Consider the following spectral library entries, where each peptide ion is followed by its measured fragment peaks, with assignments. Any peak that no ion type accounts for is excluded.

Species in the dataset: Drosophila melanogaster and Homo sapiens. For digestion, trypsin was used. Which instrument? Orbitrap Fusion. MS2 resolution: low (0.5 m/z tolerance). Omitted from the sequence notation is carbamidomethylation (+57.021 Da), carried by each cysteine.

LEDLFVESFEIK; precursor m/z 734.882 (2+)
120.07 999 immonium F
129.07 269 y1-H2O
147.07 303 y1
215.14 573 a2
243.06 463 b2
260.14 211 y2
358.05 997 b3
359.08 182 b3 isotope
389.13 146 y3
426.18 171 y7 2+
443.16 331 a4
536.17 153 y4
590.22 164 a5
623.27 398 y5
624.30 194 y5 isotope
752.21 472 y6
753.23 162 y6 isotope
846.40 146 b7
851.26 661 y7
852.25 277 y7 isotope
998.36 786 y8
999.37 276 y8 isotope
1111.50 142 y9
1226.43 287 y10
1227.42 154 y10 isotope
Confidence: 99%

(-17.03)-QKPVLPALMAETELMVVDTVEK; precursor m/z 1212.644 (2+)
129.10 103 y1-H2O
147.12 65 y1
240.07 180 b2
258.06 73 y2-H2O
276.07 88 y2
337.31 122 b3
408.18 240 a4
436.24 288 b4
437.12 73 b4 isotope
476.09 220 y4
521.20 462 a5
549.24 999 b5
550.20 396 b5 isotope
591.09 391 y5
690.27 185 y6
717.31 151 b7
789.21 94 y7
818.45 64 b15 2+
830.40 152 b8
920.29 125 y8
938.38 166 y17 2+
995.07 150 y18 2+
1032.42 68 b10
1033.48 112 y9
1093.15 164 y20 2+
1162.51 68 y10
Confidence: 99%

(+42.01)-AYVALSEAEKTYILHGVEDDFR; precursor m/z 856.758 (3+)
120.02 571 immonium F
136.04 926 immonium Y
277.04 781 b2
322.13 999 y2
376.03 798 b3
377.04 256 b3 isotope
437.10 295 y3
447.08 886 b4
731.77 313 y19 3+
733.03 335 y12 2+
798.28 248 b14 2+
837.21 599 y7
838.30 338 y7 isotope
861.90 293 y14 2+
886.31 256 b16-NH3 2+ or b16-H2O 2+
897.02 610 y15 2+
961.38 424 y16 2+
974.21 411 y8
1005.05 818 y17 2+
1061.57 686 y18 2+
1087.45 280 y9 or b10-NH3
1097.47 901 y19 2+
1146.82 266 y20 2+
Confidence: 99%